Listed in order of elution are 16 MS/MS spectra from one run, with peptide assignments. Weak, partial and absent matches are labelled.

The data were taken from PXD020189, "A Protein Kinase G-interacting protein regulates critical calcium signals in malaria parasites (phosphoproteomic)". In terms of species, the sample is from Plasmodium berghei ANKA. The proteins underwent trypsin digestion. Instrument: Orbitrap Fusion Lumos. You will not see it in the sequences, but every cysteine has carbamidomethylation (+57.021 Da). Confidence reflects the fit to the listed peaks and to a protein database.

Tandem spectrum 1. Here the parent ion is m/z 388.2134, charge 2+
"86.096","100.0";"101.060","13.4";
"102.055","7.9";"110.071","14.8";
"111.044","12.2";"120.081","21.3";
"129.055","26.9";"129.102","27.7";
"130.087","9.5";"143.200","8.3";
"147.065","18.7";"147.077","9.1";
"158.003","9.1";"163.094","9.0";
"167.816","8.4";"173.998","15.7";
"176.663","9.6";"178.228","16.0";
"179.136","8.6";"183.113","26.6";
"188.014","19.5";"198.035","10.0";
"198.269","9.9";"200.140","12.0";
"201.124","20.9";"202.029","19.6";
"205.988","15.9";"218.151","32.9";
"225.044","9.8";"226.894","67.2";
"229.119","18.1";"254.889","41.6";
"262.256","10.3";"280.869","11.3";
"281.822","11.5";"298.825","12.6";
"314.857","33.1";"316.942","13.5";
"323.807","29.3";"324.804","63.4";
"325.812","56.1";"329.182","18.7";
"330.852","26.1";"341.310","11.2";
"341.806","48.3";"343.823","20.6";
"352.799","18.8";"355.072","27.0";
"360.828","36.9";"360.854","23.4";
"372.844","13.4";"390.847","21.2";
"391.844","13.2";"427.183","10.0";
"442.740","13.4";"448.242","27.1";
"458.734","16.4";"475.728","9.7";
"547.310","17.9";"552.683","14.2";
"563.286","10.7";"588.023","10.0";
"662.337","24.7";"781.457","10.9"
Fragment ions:
218.151	y2 +AK
448.242	y4 +TE
547.310	y5 +V
662.337	y6 +D
229.119	b2 +LD
129.102	y1-H2O
130.087	y1-NH3
200.140	y2-H2O
329.182	y3-H2O
201.124	a2
86.096	immonium L/I
102.055	immonium E
Assignment: LDVTEAK, moderate

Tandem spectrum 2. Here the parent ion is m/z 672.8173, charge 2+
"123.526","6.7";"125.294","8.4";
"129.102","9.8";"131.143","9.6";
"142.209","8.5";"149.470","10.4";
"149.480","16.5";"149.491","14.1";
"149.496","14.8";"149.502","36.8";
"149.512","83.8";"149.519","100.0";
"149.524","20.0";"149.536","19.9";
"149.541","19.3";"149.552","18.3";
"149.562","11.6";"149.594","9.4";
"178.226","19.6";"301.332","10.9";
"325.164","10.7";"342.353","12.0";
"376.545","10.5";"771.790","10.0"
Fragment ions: -
Assignment: none found

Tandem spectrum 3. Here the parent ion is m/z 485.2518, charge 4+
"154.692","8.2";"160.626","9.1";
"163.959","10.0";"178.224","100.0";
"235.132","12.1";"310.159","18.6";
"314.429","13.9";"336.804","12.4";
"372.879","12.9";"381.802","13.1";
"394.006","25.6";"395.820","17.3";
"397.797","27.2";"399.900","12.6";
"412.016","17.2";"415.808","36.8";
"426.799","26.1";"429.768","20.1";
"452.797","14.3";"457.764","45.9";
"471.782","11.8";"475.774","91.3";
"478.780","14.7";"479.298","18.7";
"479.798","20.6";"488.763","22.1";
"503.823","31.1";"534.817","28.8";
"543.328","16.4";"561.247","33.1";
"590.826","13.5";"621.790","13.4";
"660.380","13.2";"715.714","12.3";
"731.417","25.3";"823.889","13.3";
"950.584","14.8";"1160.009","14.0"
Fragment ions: -
Assignment: no peptide assigned

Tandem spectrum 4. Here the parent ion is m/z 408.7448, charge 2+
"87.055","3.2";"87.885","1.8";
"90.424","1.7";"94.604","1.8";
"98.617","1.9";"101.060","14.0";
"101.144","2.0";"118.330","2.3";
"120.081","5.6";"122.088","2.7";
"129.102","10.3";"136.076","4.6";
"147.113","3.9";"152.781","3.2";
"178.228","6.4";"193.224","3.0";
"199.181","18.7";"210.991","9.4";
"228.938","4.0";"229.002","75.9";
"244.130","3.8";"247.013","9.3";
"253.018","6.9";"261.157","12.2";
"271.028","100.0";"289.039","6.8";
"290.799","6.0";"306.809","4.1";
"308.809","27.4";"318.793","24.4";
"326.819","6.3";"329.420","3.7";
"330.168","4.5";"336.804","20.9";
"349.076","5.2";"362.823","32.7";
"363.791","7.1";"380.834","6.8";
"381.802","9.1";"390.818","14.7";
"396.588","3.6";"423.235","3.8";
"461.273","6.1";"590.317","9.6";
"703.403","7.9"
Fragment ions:
147.113	y1 +K
261.157	y2 +N
461.273	y4 +SL
590.317	y5 +E
703.403	y6 +L
129.102	y1-H2O
244.130	y2-NH3
199.181	a2
87.055	immonium N
Assignment: LLESLNK, low or IIESLNK, very low
I/L variants: identical fragment masses.

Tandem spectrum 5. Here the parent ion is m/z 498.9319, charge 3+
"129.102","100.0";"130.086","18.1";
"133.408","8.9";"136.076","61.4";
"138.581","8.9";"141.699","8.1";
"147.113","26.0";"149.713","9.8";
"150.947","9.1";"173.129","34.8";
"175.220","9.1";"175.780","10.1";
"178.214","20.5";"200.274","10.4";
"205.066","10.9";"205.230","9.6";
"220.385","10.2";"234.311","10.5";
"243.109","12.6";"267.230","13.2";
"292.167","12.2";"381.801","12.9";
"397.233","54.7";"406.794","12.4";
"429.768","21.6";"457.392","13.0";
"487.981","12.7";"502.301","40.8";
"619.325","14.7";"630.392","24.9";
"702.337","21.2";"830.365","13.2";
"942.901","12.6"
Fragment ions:
147.113	y1 +K
502.301	y4 +NQL
630.392	y5 +K
397.233	y6^2 +Y
619.325	y10^2
702.337	b6
129.102	y1-H2O
130.086	y1-NH3
136.076	immonium Y
Assignment: KESIEDYKNQLK, high
Modifications: none | Formula: C65H107N17O23 | Calculated mass: 1493.7726 Da | Error: +0.9 ppm | Cleavages seen: 5 of 11

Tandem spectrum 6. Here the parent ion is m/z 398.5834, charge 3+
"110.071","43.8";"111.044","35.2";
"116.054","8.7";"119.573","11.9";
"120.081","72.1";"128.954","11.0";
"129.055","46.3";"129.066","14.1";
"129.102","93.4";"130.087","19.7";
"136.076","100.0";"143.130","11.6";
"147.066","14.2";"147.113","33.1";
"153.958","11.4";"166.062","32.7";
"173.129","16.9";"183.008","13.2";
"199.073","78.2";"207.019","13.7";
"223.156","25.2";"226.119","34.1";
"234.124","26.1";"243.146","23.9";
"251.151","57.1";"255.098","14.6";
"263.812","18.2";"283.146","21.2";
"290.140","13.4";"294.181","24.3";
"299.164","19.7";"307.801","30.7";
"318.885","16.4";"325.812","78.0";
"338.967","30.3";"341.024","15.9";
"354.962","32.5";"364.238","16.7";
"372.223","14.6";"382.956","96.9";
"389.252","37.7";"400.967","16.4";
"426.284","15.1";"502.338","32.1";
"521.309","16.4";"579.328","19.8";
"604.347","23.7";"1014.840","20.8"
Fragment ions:
147.113	y1 +K
389.252	y3 +NK
502.338	y4 +I
251.151	b2 +IH
364.238	b3 +I
579.328	b5 +TN
129.102	y1-H2O
130.087	y1-NH3
372.223	y3-NH3
223.156	a2
110.071	immonium H
Assignment: IHITNLINKK, high
Modifications: none | Formula: C54H96N16O14 | Calculated mass: 1192.7292 Da | Error: -0.7 ppm | Cleavages seen: 6 of 9

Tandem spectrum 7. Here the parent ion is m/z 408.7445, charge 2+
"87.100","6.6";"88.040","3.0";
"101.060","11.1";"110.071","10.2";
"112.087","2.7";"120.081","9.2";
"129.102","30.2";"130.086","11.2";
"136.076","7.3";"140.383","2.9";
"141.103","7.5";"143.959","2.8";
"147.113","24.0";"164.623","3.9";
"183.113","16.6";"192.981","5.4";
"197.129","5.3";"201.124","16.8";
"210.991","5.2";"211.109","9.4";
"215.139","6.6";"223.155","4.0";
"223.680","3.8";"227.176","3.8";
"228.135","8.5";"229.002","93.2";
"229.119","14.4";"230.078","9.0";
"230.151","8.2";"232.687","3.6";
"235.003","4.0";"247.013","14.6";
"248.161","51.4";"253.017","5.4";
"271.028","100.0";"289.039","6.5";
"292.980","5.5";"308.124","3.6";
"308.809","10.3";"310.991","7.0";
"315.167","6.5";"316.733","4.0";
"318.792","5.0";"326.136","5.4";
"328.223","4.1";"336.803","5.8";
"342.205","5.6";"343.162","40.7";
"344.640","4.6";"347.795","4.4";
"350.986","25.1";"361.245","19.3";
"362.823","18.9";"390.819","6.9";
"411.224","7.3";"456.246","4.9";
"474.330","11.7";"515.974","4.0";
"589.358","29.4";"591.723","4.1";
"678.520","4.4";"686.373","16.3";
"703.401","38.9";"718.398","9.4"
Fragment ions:
147.113	y1 +K
248.161	y2 +T
361.245	y3 +I
474.330	y4 +L
589.358	y5 +D
703.401	y6 +N
228.135	b2 +LN
343.162	b3 +D
456.246	b4 +L
129.102	y1-H2O
130.086	y1-NH3
230.151	y2-H2O
686.373	y6-NH3
211.109	b2-NH3
326.136	b3-NH3
315.167	a3
328.223	int. LIT
342.205	int. DLI
88.040	immonium D
Assignment: LNDLITK, very high
Modifications: none | Formula: C36H65N9O12 | Calculated mass: 815.4753 Da | Error: -1.0 ppm | Cleavages seen: 6 of 6

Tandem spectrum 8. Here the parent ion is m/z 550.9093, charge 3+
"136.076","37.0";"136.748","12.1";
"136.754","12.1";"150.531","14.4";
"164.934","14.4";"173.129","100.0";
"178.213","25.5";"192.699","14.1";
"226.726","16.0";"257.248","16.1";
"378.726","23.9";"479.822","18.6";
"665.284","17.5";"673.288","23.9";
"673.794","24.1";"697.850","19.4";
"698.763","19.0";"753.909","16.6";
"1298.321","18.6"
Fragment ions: -
Assignment: no peptide assigned

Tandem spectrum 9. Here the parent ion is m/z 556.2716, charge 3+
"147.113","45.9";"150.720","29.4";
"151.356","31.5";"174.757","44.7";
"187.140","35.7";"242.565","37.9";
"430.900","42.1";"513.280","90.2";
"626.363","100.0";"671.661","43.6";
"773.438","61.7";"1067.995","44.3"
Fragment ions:
147.113	y1 +K
513.280	b4
626.363	b5 +I
773.438	b6 +F
Assignment: NRIEIFYSHECAK, high
Modifications: only the fixed ones | Formula: C73H111N21O22S | Calculated mass: 1665.7933 Da | Error: -0.2 ppm | Cleavages seen: 4 of 12

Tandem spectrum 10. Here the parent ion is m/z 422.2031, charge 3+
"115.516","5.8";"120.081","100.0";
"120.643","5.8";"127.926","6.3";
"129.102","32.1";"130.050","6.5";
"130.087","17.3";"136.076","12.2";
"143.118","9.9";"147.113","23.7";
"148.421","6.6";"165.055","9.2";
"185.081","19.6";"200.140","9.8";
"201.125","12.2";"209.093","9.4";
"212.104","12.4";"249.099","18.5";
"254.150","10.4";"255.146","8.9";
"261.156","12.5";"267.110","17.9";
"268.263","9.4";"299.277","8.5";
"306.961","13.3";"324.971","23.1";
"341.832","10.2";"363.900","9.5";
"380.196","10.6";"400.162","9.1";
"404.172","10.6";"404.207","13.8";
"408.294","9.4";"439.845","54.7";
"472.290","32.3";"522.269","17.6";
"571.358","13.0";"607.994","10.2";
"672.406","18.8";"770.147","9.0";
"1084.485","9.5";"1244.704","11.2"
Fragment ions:
147.113	y1 +K
261.156	y2 +N
522.269	y4 +FN
267.110	b2 +EH
380.196	b3 +I
129.102	y1-H2O
130.087	y1-NH3
249.099	b2-H2O
120.081	immonium F
Assignment: EHISEFFNNK, high
Modifications: none | Formula: C57H81N15O18 | Calculated mass: 1263.5884 Da | Error: -0.7 ppm | Cleavages seen: 5 of 9

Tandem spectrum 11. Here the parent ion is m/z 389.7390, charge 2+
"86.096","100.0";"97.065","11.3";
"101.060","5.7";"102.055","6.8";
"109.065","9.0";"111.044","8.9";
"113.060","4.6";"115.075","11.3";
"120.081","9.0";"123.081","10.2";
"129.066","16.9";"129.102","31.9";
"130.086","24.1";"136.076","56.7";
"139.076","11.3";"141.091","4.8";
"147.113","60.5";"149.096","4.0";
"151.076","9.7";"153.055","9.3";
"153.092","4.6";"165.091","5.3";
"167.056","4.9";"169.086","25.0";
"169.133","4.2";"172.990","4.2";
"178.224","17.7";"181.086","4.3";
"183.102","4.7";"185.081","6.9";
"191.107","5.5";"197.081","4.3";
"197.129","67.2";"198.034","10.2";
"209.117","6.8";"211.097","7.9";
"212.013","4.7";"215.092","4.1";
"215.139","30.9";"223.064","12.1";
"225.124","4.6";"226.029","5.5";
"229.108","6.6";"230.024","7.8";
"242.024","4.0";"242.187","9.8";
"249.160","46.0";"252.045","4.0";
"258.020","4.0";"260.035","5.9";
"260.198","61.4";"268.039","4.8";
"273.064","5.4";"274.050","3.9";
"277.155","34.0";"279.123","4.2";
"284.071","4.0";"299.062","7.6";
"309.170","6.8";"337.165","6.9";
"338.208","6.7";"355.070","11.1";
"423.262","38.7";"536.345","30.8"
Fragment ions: -
Assignment: unknown

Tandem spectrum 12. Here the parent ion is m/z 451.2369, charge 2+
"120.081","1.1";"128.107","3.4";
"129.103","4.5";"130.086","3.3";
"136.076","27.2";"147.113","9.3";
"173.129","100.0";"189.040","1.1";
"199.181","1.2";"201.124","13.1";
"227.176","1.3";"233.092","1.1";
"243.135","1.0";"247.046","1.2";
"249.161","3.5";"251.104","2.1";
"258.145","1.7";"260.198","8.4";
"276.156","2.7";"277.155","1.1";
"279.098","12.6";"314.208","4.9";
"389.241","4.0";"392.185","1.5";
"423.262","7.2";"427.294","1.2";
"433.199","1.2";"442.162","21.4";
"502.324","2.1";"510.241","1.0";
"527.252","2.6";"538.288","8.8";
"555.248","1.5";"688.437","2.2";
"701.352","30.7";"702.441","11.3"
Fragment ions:
147.113	y1 +K
260.198	y2 +I
423.262	y3 +Y
538.288	y4 +D
701.352	y5 +Y
201.124	b2 +SL
129.103	y1-H2O
130.086	y1-NH3
173.129	a2
249.161	int. LY-CO
251.104	int. YD-CO
277.155	int. LY
279.098	int. YD
392.185	int. LYD
442.162	int. YDY
555.248	int. LYDY
136.076	immonium Y
Assignment: SLYDYIK, high
Modifications: none | Formula: C43H64N8O13 | Calculated mass: 900.4593 Da | Error: -0.0 ppm | Cleavages seen: 5 of 6

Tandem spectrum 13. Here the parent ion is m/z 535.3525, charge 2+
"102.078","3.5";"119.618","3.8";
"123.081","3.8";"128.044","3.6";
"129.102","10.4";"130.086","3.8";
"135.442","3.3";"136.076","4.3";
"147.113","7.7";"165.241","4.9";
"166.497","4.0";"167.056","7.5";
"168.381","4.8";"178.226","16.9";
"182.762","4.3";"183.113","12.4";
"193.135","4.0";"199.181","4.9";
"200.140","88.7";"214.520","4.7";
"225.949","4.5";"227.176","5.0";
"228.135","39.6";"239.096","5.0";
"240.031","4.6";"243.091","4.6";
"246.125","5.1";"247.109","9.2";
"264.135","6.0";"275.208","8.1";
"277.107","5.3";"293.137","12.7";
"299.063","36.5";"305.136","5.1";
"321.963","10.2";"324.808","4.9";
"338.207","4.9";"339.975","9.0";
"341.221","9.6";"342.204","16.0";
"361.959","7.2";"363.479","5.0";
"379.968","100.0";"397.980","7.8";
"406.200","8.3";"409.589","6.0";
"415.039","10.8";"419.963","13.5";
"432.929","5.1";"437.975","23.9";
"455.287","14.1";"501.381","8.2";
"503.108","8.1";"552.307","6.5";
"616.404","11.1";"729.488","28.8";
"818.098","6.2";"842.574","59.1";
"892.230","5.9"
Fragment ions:
147.113	y1 +K
275.208	y2 +K
501.381	y4 +II
616.404	y5 +D
729.488	y6 +I
842.574	y7 +I
228.135	b2 +NI
341.221	b3 +I
129.102	y1-H2O
130.086	y1-NH3
552.307	b5-NH3
200.140	a2
342.204	int. IID
455.287	int. IIID
Assignment: NIIIDIIKK, high
Modifications: none | Formula: C50H92N12O13 | Calculated mass: 1068.6907 Da | Error: -0.2 ppm | Cleavages seen: 6 of 8

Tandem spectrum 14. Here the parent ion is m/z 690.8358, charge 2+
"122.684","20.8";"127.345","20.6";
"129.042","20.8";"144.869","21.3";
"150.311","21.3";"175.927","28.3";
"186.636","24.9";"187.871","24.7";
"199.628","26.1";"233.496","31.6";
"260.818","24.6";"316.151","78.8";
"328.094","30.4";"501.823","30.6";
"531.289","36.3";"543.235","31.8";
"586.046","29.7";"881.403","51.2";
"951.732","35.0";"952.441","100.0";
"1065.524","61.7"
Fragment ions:
881.403	y7
952.441	y8 +A
1065.524	y9 +I
316.151	b3 +SDI
Assignment: SDIIACACFPVK, high
Modifications: only the fixed ones | Formula: C60H97N15O18S2 | Calculated mass: 1379.6577 Da | Error: -0.5 ppm | Cleavages seen: 3 of 11

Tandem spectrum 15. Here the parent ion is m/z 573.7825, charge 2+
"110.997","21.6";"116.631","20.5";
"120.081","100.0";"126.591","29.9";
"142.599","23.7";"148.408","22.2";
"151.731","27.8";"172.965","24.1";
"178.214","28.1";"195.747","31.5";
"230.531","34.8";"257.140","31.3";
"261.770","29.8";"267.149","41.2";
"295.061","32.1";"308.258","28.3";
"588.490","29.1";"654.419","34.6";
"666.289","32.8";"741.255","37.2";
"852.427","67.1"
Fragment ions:
852.427	y7
257.140	y4-H2O^2
267.149	a2
120.081	immonium F
Assignment: FFFSSDLQR, low

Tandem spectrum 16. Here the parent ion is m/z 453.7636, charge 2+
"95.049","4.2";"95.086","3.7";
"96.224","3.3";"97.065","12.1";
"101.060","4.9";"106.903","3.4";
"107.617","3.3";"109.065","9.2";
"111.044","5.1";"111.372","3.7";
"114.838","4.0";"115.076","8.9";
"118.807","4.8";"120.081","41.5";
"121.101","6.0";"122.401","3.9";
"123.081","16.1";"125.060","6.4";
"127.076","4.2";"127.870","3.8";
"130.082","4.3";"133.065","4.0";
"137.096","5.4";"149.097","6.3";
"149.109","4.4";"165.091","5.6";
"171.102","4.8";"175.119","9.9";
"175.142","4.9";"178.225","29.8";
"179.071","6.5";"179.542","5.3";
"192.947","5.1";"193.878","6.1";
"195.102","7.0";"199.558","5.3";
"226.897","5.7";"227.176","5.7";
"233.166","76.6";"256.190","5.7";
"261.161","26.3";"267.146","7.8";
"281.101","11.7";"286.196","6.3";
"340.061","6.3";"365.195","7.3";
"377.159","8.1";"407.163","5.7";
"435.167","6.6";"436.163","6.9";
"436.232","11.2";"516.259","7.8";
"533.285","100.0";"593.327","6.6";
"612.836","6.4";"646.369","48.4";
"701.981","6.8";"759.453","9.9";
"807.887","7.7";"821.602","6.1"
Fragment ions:
175.119	y1 +R
436.232	y3 +NF
533.285	y4 +P
267.146	y4^2
646.369	y5 +I
759.453	y6 +I
261.161	b2 +FI
516.259	y4-NH3
233.166	a2
227.176	int. II
120.081	immonium F
Assignment: FIIPNFR, high
Modifications: none | Formula: C45H67N11O9 | Calculated mass: 905.5123 Da | Error: +0.4 ppm | Cleavages seen: 5 of 6